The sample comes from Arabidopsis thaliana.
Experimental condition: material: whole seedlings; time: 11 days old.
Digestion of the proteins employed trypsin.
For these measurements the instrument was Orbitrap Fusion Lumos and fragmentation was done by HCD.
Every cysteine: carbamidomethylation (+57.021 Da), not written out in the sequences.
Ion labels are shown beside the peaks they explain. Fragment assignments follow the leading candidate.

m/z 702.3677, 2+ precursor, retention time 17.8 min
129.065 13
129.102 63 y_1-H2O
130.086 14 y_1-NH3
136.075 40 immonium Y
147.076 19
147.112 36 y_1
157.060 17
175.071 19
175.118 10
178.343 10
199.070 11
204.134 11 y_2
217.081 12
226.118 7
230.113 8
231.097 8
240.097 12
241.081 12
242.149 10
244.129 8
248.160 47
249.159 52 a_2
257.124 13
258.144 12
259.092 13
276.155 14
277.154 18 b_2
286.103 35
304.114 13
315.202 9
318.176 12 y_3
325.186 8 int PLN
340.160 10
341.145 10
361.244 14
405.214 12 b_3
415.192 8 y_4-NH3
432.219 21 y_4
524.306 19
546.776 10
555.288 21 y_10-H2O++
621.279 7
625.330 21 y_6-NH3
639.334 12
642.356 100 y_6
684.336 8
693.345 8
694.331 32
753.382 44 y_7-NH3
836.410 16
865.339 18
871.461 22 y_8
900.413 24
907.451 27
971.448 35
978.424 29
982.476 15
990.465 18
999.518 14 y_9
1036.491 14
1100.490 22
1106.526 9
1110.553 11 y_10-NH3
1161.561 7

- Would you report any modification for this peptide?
  No, none to report.

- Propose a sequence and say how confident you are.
  YLQQTQPLNNGK 99%